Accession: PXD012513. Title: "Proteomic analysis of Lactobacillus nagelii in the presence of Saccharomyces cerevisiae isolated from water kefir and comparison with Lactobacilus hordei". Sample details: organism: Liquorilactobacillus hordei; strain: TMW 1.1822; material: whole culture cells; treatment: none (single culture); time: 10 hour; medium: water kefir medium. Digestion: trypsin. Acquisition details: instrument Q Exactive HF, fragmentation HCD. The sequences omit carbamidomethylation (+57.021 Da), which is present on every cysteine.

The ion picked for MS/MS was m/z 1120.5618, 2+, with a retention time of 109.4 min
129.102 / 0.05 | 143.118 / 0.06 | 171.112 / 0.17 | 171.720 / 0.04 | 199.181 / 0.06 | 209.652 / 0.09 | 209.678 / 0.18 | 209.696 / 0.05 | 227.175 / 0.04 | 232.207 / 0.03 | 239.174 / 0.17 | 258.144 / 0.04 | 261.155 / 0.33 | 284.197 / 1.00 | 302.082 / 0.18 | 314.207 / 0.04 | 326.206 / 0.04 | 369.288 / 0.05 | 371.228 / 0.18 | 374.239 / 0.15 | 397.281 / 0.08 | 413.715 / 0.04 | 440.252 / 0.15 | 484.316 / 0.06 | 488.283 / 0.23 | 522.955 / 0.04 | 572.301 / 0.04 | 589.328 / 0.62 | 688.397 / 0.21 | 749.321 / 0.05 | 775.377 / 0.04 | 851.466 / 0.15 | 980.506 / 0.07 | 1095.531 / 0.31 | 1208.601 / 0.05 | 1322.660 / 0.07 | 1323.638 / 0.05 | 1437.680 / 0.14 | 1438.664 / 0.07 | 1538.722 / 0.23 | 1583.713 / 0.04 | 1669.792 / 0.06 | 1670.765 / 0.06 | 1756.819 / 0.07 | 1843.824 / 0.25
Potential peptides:
* GIIISSMTDNIDEYVTNINK (0.99)
Modifications: none | Formula: C96H158N24O35S | Calculated mass: 2239.1042 Da | Explained intensity: 75% | Bonds covered: 17 of 19 | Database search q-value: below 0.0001 | Protein: Proline iminopeptidase (BSQ49_01000, A0A3Q8CXV6) | Measured neutral mass: 2239.109 Da
Peaks accounted for: 129.102: y1-H2O, 143.118: a2, 171.112: b2, 199.181: internal-II-CO, 227.175: internal-II, 261.155: y2, 284.197: b3, 314.207: internal-IIS, 369.288: a4, 374.239: y3, 397.281: b4, 484.316: b5, 488.283: y4, 572.301: y5-NH3, 589.328: y5, 688.397: y6, 851.466: y7, 980.506: y8, 1095.531: y9, 1208.601: y10, 1322.660: y11, 1437.680: y12, 1538.722: y13, 1669.792: y14, 1756.819: y15, 1843.824: y16